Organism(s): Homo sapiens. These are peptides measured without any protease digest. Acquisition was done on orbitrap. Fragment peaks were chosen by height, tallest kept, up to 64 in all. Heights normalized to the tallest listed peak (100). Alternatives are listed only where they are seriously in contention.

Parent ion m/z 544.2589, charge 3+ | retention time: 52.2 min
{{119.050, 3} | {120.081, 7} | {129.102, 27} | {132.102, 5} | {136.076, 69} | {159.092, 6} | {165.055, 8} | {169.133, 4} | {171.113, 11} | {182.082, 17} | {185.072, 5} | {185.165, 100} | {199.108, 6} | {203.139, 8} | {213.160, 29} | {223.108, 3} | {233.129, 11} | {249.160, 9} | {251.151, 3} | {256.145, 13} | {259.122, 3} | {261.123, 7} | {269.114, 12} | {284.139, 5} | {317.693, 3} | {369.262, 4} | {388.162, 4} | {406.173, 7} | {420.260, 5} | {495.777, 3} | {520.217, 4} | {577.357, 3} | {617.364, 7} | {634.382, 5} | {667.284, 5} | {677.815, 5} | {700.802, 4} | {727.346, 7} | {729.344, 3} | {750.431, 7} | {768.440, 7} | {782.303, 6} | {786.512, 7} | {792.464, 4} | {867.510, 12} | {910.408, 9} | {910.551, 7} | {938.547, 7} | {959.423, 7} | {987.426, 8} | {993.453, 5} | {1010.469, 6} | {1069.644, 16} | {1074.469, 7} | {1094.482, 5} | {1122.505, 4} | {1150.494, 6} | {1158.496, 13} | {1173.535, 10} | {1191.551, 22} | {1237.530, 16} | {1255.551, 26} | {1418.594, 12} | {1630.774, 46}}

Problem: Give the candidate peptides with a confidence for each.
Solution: VIYPTM[+15.9949]KDFNHSY
How sure: 99%
Also possible: n/a

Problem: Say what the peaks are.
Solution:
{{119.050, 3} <n/a> | {120.081, 7} <Imm-F> | {129.102, 27} <n/a> | {132.102, 5} <n/a> | {136.076, 69} <Imm-Y> | {159.092, 6} <n/a> | {165.055, 8} <n/a> | {169.133, 4} <n/a> | {171.113, 11} <int. PT-CO> | {182.082, 17} <y1> | {185.072, 5} <n/a> | {185.165, 100} <a2> | {199.108, 6} <int. PT> | {203.139, 8} <n/a> | {213.160, 29} <b2> | {223.108, 3} <n/a> | {233.129, 11} <int. YP-CO> | {249.160, 9} <n/a> | {251.151, 3} <n/a> | {256.145, 13} <n/a> | {259.122, 3} <n/a> | {261.123, 7} <int. YP> | {269.114, 12} <y2> | {284.139, 5} <n/a> | {317.693, 3} <n/a> | {369.262, 4} <n/a> | {388.162, 4} <y3-H2O> | {406.173, 7} <y3> | {420.260, 5} <n/a> | {495.777, 3} <n/a> | {520.217, 4} <y4> | {577.357, 3} <n/a> | {617.364, 7} <n/a> | {634.382, 5} <n/a> | {667.284, 5} <y5> | {677.815, 5} <n/a> | {700.802, 4} <y11-H2O++> | {727.346, 7} <n/a> | {729.344, 3} <n/a> | {750.431, 7} <n/a> | {768.440, 7} <n/a> | {782.303, 6} <n/a> | {786.512, 7} <n/a> | {792.464, 4} <n/a> | {867.510, 12} <n/a> | {910.408, 9} <y7> | {910.551, 7} <n/a> | {938.547, 7} <n/a> | {959.423, 7} <n/a> | {987.426, 8} <n/a> | {993.453, 5} <n/a> | {1010.469, 6} <n/a> | {1069.644, 16} <n/a> | {1074.469, 7} <n/a> | {1094.482, 5} <n/a> | {1122.505, 4} <n/a> | {1150.494, 6} <n/a> | {1158.496, 13} <y9> | {1173.535, 10} <n/a> | {1191.551, 22} <y10-CH4SO> | {1237.530, 16} <y10-H2O> | {1255.551, 26} <y10> | {1418.594, 12} <y11> | {1630.774, 46} <n/a>}

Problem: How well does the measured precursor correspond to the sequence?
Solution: From the calculated m/z, 544.2572, an error of +3.1 ppm follows.

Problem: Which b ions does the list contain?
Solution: b2.